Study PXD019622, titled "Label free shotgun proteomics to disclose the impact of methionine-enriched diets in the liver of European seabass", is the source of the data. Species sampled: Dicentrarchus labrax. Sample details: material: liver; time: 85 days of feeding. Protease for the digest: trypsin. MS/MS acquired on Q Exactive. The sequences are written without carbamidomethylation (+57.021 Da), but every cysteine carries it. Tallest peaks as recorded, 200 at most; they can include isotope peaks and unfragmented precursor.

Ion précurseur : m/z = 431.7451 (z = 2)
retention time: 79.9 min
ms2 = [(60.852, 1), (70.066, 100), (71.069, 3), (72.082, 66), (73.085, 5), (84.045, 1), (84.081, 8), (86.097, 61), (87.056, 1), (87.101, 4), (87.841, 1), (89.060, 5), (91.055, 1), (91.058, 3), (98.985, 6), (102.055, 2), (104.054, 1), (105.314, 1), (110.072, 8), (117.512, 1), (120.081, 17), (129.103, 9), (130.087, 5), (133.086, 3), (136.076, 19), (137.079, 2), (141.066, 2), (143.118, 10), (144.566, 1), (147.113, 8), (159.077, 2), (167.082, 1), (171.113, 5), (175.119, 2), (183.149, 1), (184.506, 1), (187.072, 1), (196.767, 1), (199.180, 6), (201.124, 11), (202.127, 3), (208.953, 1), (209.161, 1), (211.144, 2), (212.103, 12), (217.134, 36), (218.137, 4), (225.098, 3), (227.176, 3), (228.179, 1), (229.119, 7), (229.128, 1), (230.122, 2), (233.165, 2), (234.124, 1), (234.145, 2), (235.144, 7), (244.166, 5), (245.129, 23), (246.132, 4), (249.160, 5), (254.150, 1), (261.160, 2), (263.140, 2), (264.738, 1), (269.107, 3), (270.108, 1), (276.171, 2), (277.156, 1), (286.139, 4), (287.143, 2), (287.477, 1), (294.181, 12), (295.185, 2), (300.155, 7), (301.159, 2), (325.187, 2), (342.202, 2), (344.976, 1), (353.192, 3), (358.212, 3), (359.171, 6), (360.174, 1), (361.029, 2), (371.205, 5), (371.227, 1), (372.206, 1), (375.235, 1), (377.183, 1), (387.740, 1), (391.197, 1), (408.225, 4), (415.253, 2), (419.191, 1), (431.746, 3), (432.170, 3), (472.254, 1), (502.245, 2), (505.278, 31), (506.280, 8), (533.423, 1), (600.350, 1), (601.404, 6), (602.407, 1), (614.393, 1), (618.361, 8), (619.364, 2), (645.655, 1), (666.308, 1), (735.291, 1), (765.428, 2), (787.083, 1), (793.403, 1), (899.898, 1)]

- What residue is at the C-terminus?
  K, that is, lysine.

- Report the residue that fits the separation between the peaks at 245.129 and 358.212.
  The gap amounts to 113.083; the matching residue is leucine or isoleucine (L/I) at residue mass 113.084.

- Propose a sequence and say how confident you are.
  * PFLPNFK (secure, 99%)

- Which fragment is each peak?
  70.066 imm P, 71.069 imm P 13C, 84.081 imm K-NH3, 86.097 imm L/I, 87.056 imm N, 87.101 imm L/I 13C, 120.081 imm F, 129.103 y1-H2O, 130.087 y1-NH3, 147.113 y1, 183.149 int(LP-CO), 211.144 int(LP), 212.103 int(PN), 217.134 a2, 218.137 a2 13C, 233.165 int(FL-CO), 245.129 b2, 246.132 b2 13C, 261.160 int(FL), 276.171 y2-H2O, 277.156 y2-NH3, 294.181 y2, 295.185 y2 13C, 325.187 int(LPN), 358.212 b3, 359.171 int(PNF), 360.174 int(PNF) 13C, 391.197 y3-NH3, 408.225 y3, 431.746 parent++, 472.254 int(FLPN), 505.278 y4, 506.280 y4 13C, 618.361 y5, 619.364 y5 13C, 765.428 y6

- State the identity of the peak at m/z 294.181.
  m/z 294.181 is assigned as y2, that is, the last 2 residues (FK), charge 1+.

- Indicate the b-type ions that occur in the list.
  b2 and b3.

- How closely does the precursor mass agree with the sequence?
  The m/z calculates to 431.7447, so the error is +0.9 ppm.